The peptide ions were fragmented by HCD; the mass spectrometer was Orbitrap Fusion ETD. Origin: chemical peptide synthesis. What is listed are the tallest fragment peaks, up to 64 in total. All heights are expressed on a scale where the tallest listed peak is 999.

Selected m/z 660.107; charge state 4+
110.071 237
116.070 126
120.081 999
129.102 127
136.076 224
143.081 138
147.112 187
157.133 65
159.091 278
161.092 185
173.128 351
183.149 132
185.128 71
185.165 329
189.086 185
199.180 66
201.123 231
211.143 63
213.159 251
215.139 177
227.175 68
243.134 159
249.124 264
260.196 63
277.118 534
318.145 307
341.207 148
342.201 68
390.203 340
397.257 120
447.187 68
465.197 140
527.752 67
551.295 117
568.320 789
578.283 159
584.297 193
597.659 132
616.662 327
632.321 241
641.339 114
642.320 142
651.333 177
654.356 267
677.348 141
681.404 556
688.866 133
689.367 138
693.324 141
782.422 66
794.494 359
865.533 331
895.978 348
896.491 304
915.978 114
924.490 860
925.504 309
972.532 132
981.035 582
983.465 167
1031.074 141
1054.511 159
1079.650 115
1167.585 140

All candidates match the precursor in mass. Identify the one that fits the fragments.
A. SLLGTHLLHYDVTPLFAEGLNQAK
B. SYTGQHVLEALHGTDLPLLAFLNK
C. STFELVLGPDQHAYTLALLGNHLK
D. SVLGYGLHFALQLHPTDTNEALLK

C
Ion types: b and y; matched: 4 for A, 1 for B, 19 for C and 5 for D.

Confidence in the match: firm
Identified fragments: y1 (147.11) | y2 (260.20) | y3 (397.26) | y5 (568.32) | y6 (681.40) | y6 2+ (341.21) | y7 (794.49) | y8 (865.53) | y10 (1079.65) | y16 2+ (895.98) | y16 3+ (597.66) | y17 2+ (924.49) | y17 3+ (616.66) | y18 2+ (981.04) | y18 3+ (654.36) | b2 (189.09) | b4 (465.20) | b5 (578.28) | b6 (677.35) | y1-H2O (129.10) | y5-NH3 (551.30) | y17-NH3 2+ (915.98) | y18-NH3 2+ (972.53) | b3-H2O (318.15) | b4-H2O (447.19) | a2 (161.09) | int LA-CO (157.13) | int LA (185.13) | int LV-CO (185.17) | int LL-CO (199.18) | int LV (213.16) | int TL (215.14) | int LL (227.18) | int EL (243.13) | int TF (249.12) | int FE (277.12) | int ELV (342.20) | int FEL (390.20) | imm. H (110.07) | imm. F (120.08) | imm. Y (136.08) | y16 2+ iso1 (896.49)